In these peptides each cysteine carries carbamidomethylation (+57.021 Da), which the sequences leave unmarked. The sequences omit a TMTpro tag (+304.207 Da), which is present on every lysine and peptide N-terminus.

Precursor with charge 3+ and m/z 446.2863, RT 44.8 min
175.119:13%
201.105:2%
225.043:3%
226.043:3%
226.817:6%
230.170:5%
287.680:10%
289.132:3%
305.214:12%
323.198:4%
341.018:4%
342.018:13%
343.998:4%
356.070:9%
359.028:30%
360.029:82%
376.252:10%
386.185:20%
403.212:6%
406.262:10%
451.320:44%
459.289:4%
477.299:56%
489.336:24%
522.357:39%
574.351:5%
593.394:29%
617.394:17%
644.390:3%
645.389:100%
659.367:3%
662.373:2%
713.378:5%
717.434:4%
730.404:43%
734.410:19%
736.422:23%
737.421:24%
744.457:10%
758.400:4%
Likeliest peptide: TAPAVAAK
Conf.: 0.99
Mods: only the fixed ones | Formula: C48[13C]14H107N11[15N]4O16 | Precursor error: -0.0 ppm | Intensity explained: 46% | Bond coverage: 7 of 7 | Neutral mass: 1335.837 Da | Order taken from the database: none
Annotated peaks: 451.320 -> y(1) | 522.357 -> y(2) | 593.394 -> y(3) | 406.262 -> b(1) | 477.299 -> b(2) | 574.351 -> b(3) | 645.389 -> b(4) | 744.457 -> b(5) | 459.289 -> b(2)-H2O | 617.394 -> a(4) | 305.214 -> whole tag

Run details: The biological source of the sample is Bdellovibrio bacteriovorus HD100. Sample conditions: strain: HD100 and K-12 MG1655; material: cell pellet; genotype: wild type; medium: Ca/HEPES buffer. Digestion: trypsin. Acquisition was done on Orbitrap Fusion Lumos.